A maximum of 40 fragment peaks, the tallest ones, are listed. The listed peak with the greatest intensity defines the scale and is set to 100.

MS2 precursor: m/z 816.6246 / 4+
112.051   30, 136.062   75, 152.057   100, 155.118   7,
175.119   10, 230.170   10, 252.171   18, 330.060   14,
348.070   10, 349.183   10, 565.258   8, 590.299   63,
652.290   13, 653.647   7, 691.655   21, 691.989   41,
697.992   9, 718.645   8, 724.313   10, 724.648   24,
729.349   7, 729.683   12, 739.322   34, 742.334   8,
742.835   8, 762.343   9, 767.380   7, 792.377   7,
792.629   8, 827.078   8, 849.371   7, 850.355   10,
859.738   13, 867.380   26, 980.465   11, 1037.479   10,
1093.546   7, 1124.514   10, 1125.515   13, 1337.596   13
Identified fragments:
mz,ion
175.119,y1+
230.170,tag ion
349.183,y3+
565.258,y5+
590.299,b4+
652.290,y6+
724.313,b13+++
724.648,b13+++ isotope
739.322,y7+
849.371,y8-H2O+
850.355,y8-NH3+
867.380,y8+
980.465,y9+
1093.546,y10+
Rank 1: [TMT6plex]-SSADHRK[TMT6plex]S[Phospho]Y[Phospho]EFEDLLQSSSESSR
Assignment confidence: 95%
Other contenders: none close
Intensity explained: 34%; Cleavages seen: 9 of 22; Species: Homo sapiens

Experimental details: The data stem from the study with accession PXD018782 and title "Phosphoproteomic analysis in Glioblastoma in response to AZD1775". The sample was prepared from Homo sapiens. Sample conditions: strain: patient-derived xenograft line GBM22; material: glioblastoma xenograft tumour tissue; health: glioblastoma; method: TMT6plex labelling. Proteolysis was carried out with trypsin. Precursor fragmentation: HCD.